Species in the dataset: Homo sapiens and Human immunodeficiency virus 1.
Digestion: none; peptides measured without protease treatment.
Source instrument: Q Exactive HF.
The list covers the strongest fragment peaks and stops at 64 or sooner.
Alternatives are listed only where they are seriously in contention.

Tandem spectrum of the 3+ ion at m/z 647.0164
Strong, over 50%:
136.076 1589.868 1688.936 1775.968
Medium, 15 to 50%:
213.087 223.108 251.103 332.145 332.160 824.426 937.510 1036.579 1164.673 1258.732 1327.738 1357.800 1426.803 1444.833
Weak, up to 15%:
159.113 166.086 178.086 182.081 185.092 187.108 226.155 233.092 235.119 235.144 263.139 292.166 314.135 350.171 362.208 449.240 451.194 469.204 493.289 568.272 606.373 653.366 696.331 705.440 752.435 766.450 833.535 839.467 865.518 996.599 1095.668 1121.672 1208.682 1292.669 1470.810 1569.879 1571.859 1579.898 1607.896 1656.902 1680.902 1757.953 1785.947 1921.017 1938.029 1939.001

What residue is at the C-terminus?
Threonine (T).

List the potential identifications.
YSVYVYKVLKQVHPDT (0.99)

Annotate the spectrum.
332.145 y3; 469.204 y4; 568.272 y5; 696.331 y6; 824.426 y7; 937.510 y8; 1036.579 y9; 1164.673 y10; 1327.738 y11; 1426.803 y12; 1589.868 y13; 1688.936 y14; 1775.968 y15; 251.103 b2; 350.171 b3; 1607.896 b13; 314.135 y3-H2O; 451.194 y4-H2O; 1571.859 y13-H2O; 1757.953 y15-H2O; 233.092 b2-H2O; 332.160 b3-H2O; 223.108 a2; 1579.898 a13; 159.113 int(SV-CO); 185.092 int(PD-CO); 187.108 int(SV); 213.087 int(PD); 235.119 int(HP); 235.144 int(VY-CO); 263.139 int(VY); 292.166 int(YK); 362.208 int(VYV); 449.240 int(SVYV); 493.289 int(KQVH); 136.076 imm(Y)

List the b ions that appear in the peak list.
b2, b3 and b13.

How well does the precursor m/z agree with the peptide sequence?
Calc. m/z 647.0156, error +1.2 ppm.

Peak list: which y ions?
y3, y4, y5, y6, y7, y8, y9, y10, y11, y12, y13, y14 and y15.

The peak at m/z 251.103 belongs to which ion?
Assignment for m/z 251.103: b2, i.e. the first 2 residues (YS), charge 1+.